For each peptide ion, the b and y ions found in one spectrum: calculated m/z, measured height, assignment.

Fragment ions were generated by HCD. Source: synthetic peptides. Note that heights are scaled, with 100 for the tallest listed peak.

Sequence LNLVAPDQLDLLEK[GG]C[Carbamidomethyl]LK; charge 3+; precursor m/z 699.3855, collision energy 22
- (147.113 m/z, 2) "y1"
- (228.134 m/z, 50) "b2"
- (341.218 m/z, 34) "b3"
- (420.228 m/z, 2) "y3"
- (440.287 m/z, 14) "b4"
- (511.324 m/z, 7) "b5"
- (662.365 m/z, 4) "y4"
- (791.408 m/z, 5) "y5"
- (793.416 m/z, 60) "y12++"
- (828.935 m/z, 100) "y13++"
- (878.469 m/z, 56) "y14++"
- (904.492 m/z, 3) "y6"
- (935.011 m/z, 39) "y15++"
- (992.033 m/z, 6) "y16++"
- (1017.576 m/z, 2) "y7"
- (1132.603 m/z, 2) "y8"

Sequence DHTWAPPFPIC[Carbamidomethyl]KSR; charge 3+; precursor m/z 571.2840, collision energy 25
- (175.119 m/z, 9) "y1"
- (253.093 m/z, 56) "b2"
- (262.151 m/z, 2) "y2"
- (275.642 m/z, 2) "y4++"
- (306.132 m/z, 2) "b5++"
- (354.141 m/z, 19) "b3"
- (354.659 m/z, 49) "b6++"
- (380.710 m/z, 100) "y6++"
- (390.246 m/z, 3) "y3"
- (403.185 m/z, 26) "b7++"
- (476.719 m/z, 3) "b8++"
- (502.771 m/z, 4) "y8++"
- (525.246 m/z, 6) "b9++"
- (540.220 m/z, 7) "b4"
- (550.277 m/z, 22) "y4"
- (551.297 m/z, 96) "y9++"
- (586.816 m/z, 23) "y10++"
- (611.257 m/z, 59) "b5"
- (663.361 m/z, 15) "y5"
- (679.856 m/z, 24) "y11++"
- (708.310 m/z, 19) "b6"
- (730.379 m/z, 39) "y12++"
- (760.413 m/z, 94) "y6"
- (907.482 m/z, 8) "y7"
- (952.431 m/z, 18) "b8"
- (1004.535 m/z, 11) "y8"
- (1101.587 m/z, 4) "y9"

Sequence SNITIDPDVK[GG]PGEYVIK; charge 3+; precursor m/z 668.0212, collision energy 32
- (147.113 m/z, 9) "y1"
- (202.082 m/z, 80) "b2"
- (260.197 m/z, 10) "y2"
- (315.166 m/z, 10) "b3"
- (359.265 m/z, 4) "y3"
- (403.226 m/z, 9) "y7++"
- (416.214 m/z, 7) "b4"
- (522.329 m/z, 6) "y4"
- (524.295 m/z, 7) "y8++"
- (529.298 m/z, 1) "b5"
- (573.830 m/z, 5) "y9++"
- (631.343 m/z, 4) "y10++"
- (644.325 m/z, 2) "b6"
- (679.869 m/z, 55) "y11++"
- (708.393 m/z, 6) "y6"
- (737.383 m/z, 9) "y12++"
- (793.925 m/z, 2) "y13++"
- (805.445 m/z, 100) "y7"
- (844.449 m/z, 4) "y14++"
- (955.473 m/z, 2) "b9"
- (1047.583 m/z, 23) "y8"
- (1146.652 m/z, 5) "y9"
- (1261.679 m/z, 3) "y10"
- (1358.731 m/z, 12) "y11"
- (1473.758 m/z, 3) "y12"

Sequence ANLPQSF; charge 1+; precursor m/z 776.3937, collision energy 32
- (166.086 m/z, 5) "y1"
- (186.087 m/z, 31) "b2"
- (299.171 m/z, 11) "b3"
- (381.177 m/z, 9) "y3"
- (478.230 m/z, 100) "y4"
- (524.283 m/z, 3) "b5"
- (591.314 m/z, 12) "y5"
- (611.315 m/z, 4) "b6"

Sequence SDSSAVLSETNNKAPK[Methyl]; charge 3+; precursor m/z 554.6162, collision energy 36
- (161.128 m/z, 9) "y1"
- (203.066 m/z, 78) "b2"
- (258.181 m/z, 48) "y2"
- (290.098 m/z, 13) "b3"
- (329.218 m/z, 25) "y3"
- (393.727 m/z, 11) "y7++"
- (448.167 m/z, 3) "b5"
- (457.313 m/z, 2) "y4"
- (458.248 m/z, 9) "y8++"
- (501.764 m/z, 55) "y9++"
- (558.306 m/z, 67) "y10++"
- (571.356 m/z, 8) "y5"
- (607.841 m/z, 23) "y11++"
- (643.359 m/z, 13) "y12++"
- (685.399 m/z, 18) "y6"
- (686.875 m/z, 4) "y13++"
- (730.391 m/z, 8) "y14++"
- (786.447 m/z, 41) "y7"
- (915.489 m/z, 32) "y8"
- (1002.521 m/z, 100) "y9"
- (1115.605 m/z, 50) "y10"
- (1214.674 m/z, 4) "y11"

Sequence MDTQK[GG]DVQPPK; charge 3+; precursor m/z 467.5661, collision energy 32
- (147.113 m/z, 14) "y1"
- (171.113 m/z, 1) "y3++"
- (244.166 m/z, 31) "y2"
- (247.075 m/z, 13) "b2"
- (341.218 m/z, 100) "y3"
- (348.122 m/z, 4) "b3"
- (417.177 m/z, 2) "b6++"
- (469.277 m/z, 5) "y4"
- (476.181 m/z, 3) "b4"
- (527.288 m/z, 2) "y8++"
- (568.345 m/z, 6) "y5"
- (577.812 m/z, 3) "y9++"
- (635.325 m/z, 3) "y10++"
- (683.372 m/z, 19) "y6"
- (833.346 m/z, 4) "b6"
- (925.510 m/z, 7) "y7"
- (932.414 m/z, 2) "b7"

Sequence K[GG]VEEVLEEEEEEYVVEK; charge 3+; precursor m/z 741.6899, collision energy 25
- (147.113 m/z, 23) "y1"
- (276.155 m/z, 44) "y2"
- (342.214 m/z, 14) "b2"
- (350.187 m/z, 1) "b5++"
- (375.224 m/z, 74) "y3"
- (406.729 m/z, 8) "b6++"
- (448.224 m/z, 2) "y7++"
- (471.256 m/z, 28) "b3"
- (474.292 m/z, 41) "y4"
- (512.745 m/z, 4) "y8++"
- (535.772 m/z, 14) "b8++"
- (577.267 m/z, 4) "y9++"
- (600.299 m/z, 35) "b4"
- (637.356 m/z, 52) "y5"
- (641.788 m/z, 4) "y10++"
- (664.814 m/z, 10) "b10++"
- (699.367 m/z, 100) "b5"
- (706.309 m/z, 3) "y11++"
- (729.336 m/z, 12) "b11++"
- (762.851 m/z, 3) "y12++"
- (766.398 m/z, 51) "y6"
- (793.857 m/z, 13) "b12++"
- (812.451 m/z, 83) "b6"
- (875.389 m/z, 6) "b13++"
- (895.441 m/z, 68) "y7"
- (924.923 m/z, 2) "b14++"
- (941.494 m/z, 54) "b7"
- (1024.483 m/z, 55) "y8"
- (1070.536 m/z, 28) "b8"
- (1153.526 m/z, 32) "y9"
- (1199.579 m/z, 12) "b9"
- (1282.568 m/z, 18) "y10"
- (1328.622 m/z, 6) "b10"
- (1411.611 m/z, 9) "y11"
- (1457.664 m/z, 2) "b11"
- (1586.707 m/z, 3) "b12"

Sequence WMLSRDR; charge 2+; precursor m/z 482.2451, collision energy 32
- (175.119 m/z, 100) "y1"
- (267.143 m/z, 2) "y4++"
- (318.127 m/z, 20) "b2"
- (323.685 m/z, 12) "y5++"
- (389.205 m/z, 28) "y6++"
- (533.279 m/z, 9) "y4"
- (646.363 m/z, 23) "y5"
- (674.344 m/z, 3) "b5"
- (777.404 m/z, 12) "y6"
- (789.371 m/z, 48) "b6"

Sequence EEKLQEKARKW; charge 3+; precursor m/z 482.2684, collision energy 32
- (205.097 m/z, 16) "y1"
- (259.092 m/z, 4) "b2"
- (280.669 m/z, 6) "y4++"
- (333.192 m/z, 9) "y2"
- (344.716 m/z, 23) "y5++"
- (409.238 m/z, 13) "y6++"
- (473.267 m/z, 23) "y7++"
- (489.293 m/z, 13) "y3"
- (529.809 m/z, 87) "y8++"
- (556.807 m/z, 13) "b9++"
- (560.330 m/z, 100) "y4"
- (593.856 m/z, 74) "y9++"
- (620.854 m/z, 68) "b10++"
- (628.330 m/z, 3) "b5"
- (658.378 m/z, 17) "y10++"
- (688.425 m/z, 40) "y5"
- (817.468 m/z, 29) "y6"
- (945.526 m/z, 10) "y7"

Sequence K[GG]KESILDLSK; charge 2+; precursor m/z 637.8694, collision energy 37
- (147.113 m/z, 56) "y1"
- (234.145 m/z, 100) "y2"
- (347.229 m/z, 37) "y3"
- (371.240 m/z, 26) "b2"
- (462.256 m/z, 22) "y4"
- (464.759 m/z, 8) "b7++"
- (500.283 m/z, 10) "b3"
- (575.340 m/z, 16) "y5"
- (587.315 m/z, 12) "b4"
- (688.424 m/z, 4) "y6"
- (700.399 m/z, 37) "b5"
- (775.456 m/z, 14) "y7"
- (813.483 m/z, 11) "b6"
- (904.499 m/z, 23) "y8"
- (928.510 m/z, 69) "b7"
- (1032.594 m/z, 4) "y9"
- (1041.594 m/z, 11) "b8"
- (1128.626 m/z, 4) "b9"

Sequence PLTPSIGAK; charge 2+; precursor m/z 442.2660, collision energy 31
- (147.113 m/z, 14) "y1"
- (211.144 m/z, 63) "b2"
- (218.150 m/z, 6) "y2"
- (275.171 m/z, 30) "y3"
- (286.674 m/z, 6) "y6++"
- (312.192 m/z, 20) "b3"
- (337.198 m/z, 1) "y7++"
- (388.255 m/z, 18) "y4"
- (475.287 m/z, 17) "y5"
- (572.340 m/z, 100) "y6"
- (673.388 m/z, 95) "y7"
- (786.472 m/z, 38) "y8"

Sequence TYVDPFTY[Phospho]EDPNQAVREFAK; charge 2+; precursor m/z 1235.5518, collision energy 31
- (147.113 m/z, 2) "y1"
- (218.150 m/z, 3) "y2"
- (265.118 m/z, 20) "b2"
- (364.187 m/z, 3) "b3"
- (365.218 m/z, 3) "y3"
- (479.214 m/z, 7) "b4"
- (494.261 m/z, 3) "y4"
- (576.266 m/z, 3) "b5"
- (650.362 m/z, 10) "y5"
- (723.335 m/z, 4) "b6"
- (749.430 m/z, 5) "y6"
- (820.468 m/z, 8) "y7"
- (823.864 m/z, 3) "y13++"
- (824.383 m/z, 6) "b7"
- (874.388 m/z, 7) "y14++"
- (996.449 m/z, 100) "y16++"
- (1053.962 m/z, 13) "y17++"
- (1067.412 m/z, 3) "b8"
- (1103.496 m/z, 7) "y18++"
- (1159.622 m/z, 72) "y10"
- (1274.649 m/z, 8) "y11"
- (1311.482 m/z, 6) "b10"
- (1403.691 m/z, 7) "y12"
- (1646.721 m/z, 2) "y13"

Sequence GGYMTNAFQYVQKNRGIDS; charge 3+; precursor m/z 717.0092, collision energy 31
- (106.050 m/z, 1) "y1"
- (115.050 m/z, 2) "b2"
- (221.077 m/z, 3) "y2"
- (278.114 m/z, 67) "b3"
- (409.154 m/z, 4) "b4"
- (459.244 m/z, 2) "y8++"
- (508.778 m/z, 3) "y9++"
- (510.202 m/z, 4) "b5"
- (547.283 m/z, 4) "y5"
- (590.309 m/z, 7) "y10++"
- (654.339 m/z, 10) "y11++"
- (661.326 m/z, 15) "y6"
- (727.873 m/z, 30) "y12++"
- (763.392 m/z, 29) "y13++"
- (789.421 m/z, 13) "y7"
- (820.413 m/z, 46) "y14++"
- (870.937 m/z, 100) "y15++"
- (917.480 m/z, 22) "y8"
- (936.457 m/z, 48) "y16++"
- (1016.548 m/z, 15) "y9"
- (1017.989 m/z, 2) "y17++"
- (1179.612 m/z, 17) "y10"
- (1307.670 m/z, 10) "y11"
- (1454.739 m/z, 3) "y12"